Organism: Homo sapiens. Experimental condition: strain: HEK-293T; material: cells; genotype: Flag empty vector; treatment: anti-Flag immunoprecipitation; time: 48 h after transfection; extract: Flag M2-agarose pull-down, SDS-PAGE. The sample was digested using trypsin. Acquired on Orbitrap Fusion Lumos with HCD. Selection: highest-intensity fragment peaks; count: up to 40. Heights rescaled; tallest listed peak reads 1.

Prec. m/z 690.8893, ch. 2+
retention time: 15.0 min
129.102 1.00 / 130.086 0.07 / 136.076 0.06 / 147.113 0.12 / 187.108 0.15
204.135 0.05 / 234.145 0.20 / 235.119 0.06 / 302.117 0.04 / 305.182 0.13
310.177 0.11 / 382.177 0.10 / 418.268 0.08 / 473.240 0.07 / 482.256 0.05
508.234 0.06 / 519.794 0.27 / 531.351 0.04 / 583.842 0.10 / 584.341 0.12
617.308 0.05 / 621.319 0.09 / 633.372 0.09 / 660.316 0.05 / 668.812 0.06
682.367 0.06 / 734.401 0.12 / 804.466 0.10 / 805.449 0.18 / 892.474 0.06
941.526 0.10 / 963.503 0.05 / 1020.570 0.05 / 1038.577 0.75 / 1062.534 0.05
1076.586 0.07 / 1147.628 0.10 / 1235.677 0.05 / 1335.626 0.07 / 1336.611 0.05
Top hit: DVKPHC(pam)VLLASK
Confidence: 75%
Ion assignments: 129.102 [y1-18] | 130.086 [y1-17] | 147.113 [y1] | 187.108 [a2] | 234.145 [y2] | 235.119 [internal-PH] | 305.182 [y3] | 418.268 [y4] | 482.256 [b8^2] | 508.234 [internal-PHC(pam)V] | 519.794 [y9^2] | 531.351 [y5] | 583.842 [y10^2] | 584.341 [y10^2 13C] | 621.319 [internal-PHC(pam)VL] | 633.372 [y11^2] | 682.367 [precursor-17^2] | 734.401 [internal-PHC(pam)VLL] | 804.466 [y7] | 941.526 [y8] | 963.503 [b8] | 1020.570 [y9-18] | 1038.577 [y9] | 1076.586 [b9] | 1147.628 [b10]